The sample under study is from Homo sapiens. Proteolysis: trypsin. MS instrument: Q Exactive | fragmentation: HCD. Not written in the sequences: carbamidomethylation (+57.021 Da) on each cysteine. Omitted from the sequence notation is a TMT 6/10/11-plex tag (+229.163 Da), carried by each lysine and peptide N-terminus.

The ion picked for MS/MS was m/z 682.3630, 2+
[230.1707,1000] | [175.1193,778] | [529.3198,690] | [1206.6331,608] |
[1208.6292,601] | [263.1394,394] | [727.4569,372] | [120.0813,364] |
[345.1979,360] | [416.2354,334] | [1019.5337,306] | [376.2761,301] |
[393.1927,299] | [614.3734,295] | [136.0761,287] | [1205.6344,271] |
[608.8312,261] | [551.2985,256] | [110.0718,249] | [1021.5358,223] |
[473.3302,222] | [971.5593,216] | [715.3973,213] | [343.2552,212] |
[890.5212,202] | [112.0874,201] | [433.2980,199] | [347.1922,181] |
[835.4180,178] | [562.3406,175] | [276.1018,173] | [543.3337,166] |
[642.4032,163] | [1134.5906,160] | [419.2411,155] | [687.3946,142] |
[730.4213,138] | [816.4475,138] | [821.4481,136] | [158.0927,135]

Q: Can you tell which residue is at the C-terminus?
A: It is phenylalanine (F).

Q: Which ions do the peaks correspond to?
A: {"263.1394": "y2", "419.2411": "y3", "835.4180": "y6", "1019.5337": "y8", "345.1979": "b1", "416.2354": "b2", "529.3198": "b3", "715.3973": "b4", "816.4475": "b5", "551.2985": "b7 2+", "112.0874": "imm(R-NH3)", "120.0813": "imm(F)", "230.1707": "tag ion"}

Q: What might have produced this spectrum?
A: DAIWTERPF
Conf.: near certain, 99%

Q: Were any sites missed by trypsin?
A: There are none.

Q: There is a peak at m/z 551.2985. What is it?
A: You are looking at b7 2+ at m/z 551.2985, which corresponds to the first 7 residues (DAIWTER), charge 2+.

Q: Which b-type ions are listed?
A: b1, b2, b3, b4, b5 and b7.